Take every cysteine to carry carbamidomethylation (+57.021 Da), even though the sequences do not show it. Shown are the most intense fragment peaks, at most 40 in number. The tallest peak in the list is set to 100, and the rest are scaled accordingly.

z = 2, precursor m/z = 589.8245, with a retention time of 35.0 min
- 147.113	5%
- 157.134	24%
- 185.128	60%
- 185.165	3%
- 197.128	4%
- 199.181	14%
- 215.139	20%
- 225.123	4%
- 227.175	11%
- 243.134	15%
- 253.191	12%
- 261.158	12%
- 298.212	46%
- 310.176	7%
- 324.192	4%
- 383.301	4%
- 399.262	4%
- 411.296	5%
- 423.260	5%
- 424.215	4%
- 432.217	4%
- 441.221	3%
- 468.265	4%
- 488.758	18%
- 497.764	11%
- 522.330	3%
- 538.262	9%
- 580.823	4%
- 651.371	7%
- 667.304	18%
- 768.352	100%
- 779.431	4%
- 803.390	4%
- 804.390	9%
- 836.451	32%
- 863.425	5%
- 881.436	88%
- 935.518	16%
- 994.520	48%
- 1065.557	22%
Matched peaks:
- 768.352: y7
- 881.436: y8
- 185.128: b2
- 994.520: y9
- 298.212: b3
- 157.134: a2
- 1065.557: y10
- 215.139: int. LT
- 667.304: y6
- 488.758: y9-18(2+)
- 199.181: int. IL-28
- 261.158: y3
- 497.764: y9(2+)
- 227.175: int. IL
- 538.262: y5
- 863.425: y8-18
- 411.296: b4
- 147.113: y1
- 383.301: a4
- 197.128: int. LT-18
- 580.823: parent-18(2+)
- 399.262: int. AILT
- 432.217: y8-18(2+)
- 424.215: y4
- 441.221: y8(2+)
Likeliest peptide: IAILTENYGGK 99%
Formula: C53H87N13O17
Mass error: +0.1 ppm
Backbone bonds with an ion: 9 of 10
Neutral mass: 1177.634 Da

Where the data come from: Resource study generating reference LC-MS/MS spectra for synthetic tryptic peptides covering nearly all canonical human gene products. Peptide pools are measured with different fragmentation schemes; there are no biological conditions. Recorded for this sample: run type: standard. Fragmentation used: HCD. Source: synthetic peptides.